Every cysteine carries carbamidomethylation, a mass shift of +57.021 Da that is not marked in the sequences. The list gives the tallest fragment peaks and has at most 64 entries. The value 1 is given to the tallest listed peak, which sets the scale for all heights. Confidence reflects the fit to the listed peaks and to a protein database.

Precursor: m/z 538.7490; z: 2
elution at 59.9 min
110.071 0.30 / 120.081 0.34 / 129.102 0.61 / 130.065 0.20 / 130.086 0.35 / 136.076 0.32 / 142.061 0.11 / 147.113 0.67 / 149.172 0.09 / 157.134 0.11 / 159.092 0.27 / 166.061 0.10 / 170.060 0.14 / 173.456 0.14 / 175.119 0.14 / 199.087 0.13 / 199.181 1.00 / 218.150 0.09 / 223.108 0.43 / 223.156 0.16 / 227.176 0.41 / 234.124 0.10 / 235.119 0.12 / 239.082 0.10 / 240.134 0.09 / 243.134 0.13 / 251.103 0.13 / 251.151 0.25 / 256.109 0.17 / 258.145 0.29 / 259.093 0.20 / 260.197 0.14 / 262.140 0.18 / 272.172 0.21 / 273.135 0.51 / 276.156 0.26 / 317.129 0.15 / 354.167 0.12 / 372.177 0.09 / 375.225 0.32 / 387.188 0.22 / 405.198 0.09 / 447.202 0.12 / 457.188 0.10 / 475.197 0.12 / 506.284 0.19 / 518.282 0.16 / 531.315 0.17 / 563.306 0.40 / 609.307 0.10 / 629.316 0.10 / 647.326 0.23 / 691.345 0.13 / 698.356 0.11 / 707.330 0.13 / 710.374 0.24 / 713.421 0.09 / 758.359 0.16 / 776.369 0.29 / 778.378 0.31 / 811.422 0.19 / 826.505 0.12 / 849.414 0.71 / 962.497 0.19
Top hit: NWEEIEEK (prob. 0.99)
Formula: C47H69N11O18
Calculated mass: 1075.4822 Da
Precursor error: +1.2 ppm
Matched intensity: 31%
Backbone bonds with an ion: 6 of 7
Source protein: Uncharacterized protein (HMPREF0397_0777, D5RC42)
Position in protein: 106-113
Observed mass: 1075.483 Da
Order not fixed by the main ion series: N1-W2
Annotation: {"147.11": "y1", "276.16": "y2", "405.20": "y3", "518.28": "y4", "647.33": "y5", "776.37": "y6", "129.10": "y1-H2O", "130.09": "y1-NH3", "258.15": "y2-H2O", "387.19": "y3-H2O", "629.32": "y5-H2O", "758.36": "y6-H2O", "273.14": "a2", "354.17": "int. EEI-H2O", "372.18": "int. EEI", "159.09": "imm W"}

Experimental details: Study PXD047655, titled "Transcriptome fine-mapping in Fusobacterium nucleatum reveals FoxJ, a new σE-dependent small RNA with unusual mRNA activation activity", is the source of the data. The sample was taken from Fusobacterium nucleatum subsp. nucleatum ATCC 23726. Protease: trypsin. Fragmentation: HCD; instrument: Orbitrap Fusion.